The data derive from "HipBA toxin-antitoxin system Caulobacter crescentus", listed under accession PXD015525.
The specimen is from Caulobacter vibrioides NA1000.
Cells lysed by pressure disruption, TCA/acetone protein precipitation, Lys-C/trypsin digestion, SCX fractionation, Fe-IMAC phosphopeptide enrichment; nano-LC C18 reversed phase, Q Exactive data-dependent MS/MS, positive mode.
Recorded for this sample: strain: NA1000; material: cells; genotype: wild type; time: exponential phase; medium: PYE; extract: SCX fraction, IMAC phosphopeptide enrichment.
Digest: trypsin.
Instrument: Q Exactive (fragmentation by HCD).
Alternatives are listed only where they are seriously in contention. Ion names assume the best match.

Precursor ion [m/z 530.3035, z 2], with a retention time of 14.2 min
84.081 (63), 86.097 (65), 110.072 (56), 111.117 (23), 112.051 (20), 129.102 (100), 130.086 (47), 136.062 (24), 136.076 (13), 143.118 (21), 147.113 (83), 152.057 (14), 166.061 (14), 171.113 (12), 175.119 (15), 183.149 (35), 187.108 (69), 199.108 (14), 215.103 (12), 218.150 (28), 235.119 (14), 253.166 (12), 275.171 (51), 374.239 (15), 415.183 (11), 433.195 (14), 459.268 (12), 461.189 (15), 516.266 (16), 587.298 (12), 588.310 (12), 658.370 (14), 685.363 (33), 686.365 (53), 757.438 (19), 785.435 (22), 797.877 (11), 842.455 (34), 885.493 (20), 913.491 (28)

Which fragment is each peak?
147.113: y1; 218.150: y2; 275.171: y3; 374.239: y4; 587.298: b5; 686.365: b6; 785.435: b7; 842.455: b8; 913.491: b9; 129.102: y1-H2O; 130.086: y1-NH3; 253.166: b2-NH3; 658.370: a6; 757.438: a7; 885.493: a9; 84.081: immonium K-NH3; 86.097: immonium L/I

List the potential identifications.
LREGMVVGAK, high

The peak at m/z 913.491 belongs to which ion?
The peak at m/z 913.491 is assigned to b9, which represents the first 9 residues (LREGMVVGA), charge 1+.